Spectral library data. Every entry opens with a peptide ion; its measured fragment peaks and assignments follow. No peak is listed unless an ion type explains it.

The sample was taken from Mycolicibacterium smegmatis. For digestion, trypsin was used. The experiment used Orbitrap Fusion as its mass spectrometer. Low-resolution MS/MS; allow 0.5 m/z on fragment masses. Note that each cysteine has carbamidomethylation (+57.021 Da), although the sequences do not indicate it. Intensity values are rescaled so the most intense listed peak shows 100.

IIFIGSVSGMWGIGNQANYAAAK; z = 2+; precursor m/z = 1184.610
129.07: 37 <y1-H2O>
136.12: 20 <immonium Y>
147.13: 20 <y1>
159.13: 28 <immonium W>
199.24: 65 <a2>
218.19: 31 <y2>
227.12: 100 <b2>
289.30: 28 <y3>
356.18: 24 <b3-H2O>
360.22: 36 <y4>
374.22: 89 <b3>
516.29: 18 <a5>
523.33: 37 <y5>
613.47: 35 <b6-H2O>
637.33: 31 <y6>
708.49: 29 <y7>
1007.53: 65 <y10>
1008.51: 21 <y10 M+1>
1177.65: 38 <y12>
1178.68: 22 <y12 M+1>
1363.68: 27 <y13>
Estimated probability: 99%

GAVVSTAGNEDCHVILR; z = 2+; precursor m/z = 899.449
129.00: 15 <b2>
175.10: 39 <y1>
228.09: 100 <b3>
270.19: 18 <y2-H2O>
288.12: 18 <y2>
299.24: 24 <a4>
327.28: 11 <b4>
401.34: 22 <y3>
500.38: 14 <y4>
606.95: 13 <y10++>
637.45: 17 <y5>
693.11: 18 <y12++>
729.42: 11 <a9>
736.60: 14 <y13++>
797.48: 34 <y6>
798.52: 15 <y6 M+1>
912.56: 18 <y7>
1212.58: 54 <y10>
1213.57: 39 <y10 M+1>
1283.69: 28 <y11>
1284.76: 28 <y11 M+1>
1384.69: 12 <y12>
1385.74: 11 <y12 M+1>
Estimated probability: 99%

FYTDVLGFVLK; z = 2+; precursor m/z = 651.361
129.14: 8 <y1-H2O>
130.10: 9 <y1-NH3>
136.10: 100 <immonium Y>
147.10: 23 <y1>
242.24: 6 <y2-H2O>
260.19: 22 <y2>
283.19: 78 <a2>
311.15: 14 <b2>
359.23: 10 <y3>
506.44: 8 <y4>
563.30: 25 <y5>
564.49: 11 <y5 M+1>
676.47: 16 <y6>
677.39: 8 <y6 M+1>
768.47: 4 <a7>
775.49: 12 <y7>
776.43: 5 <y7 M+1>
991.56: 24 <y9>
992.57: 15 <y9 M+1>
1154.70: 8 <y10>
Estimated probability: 99%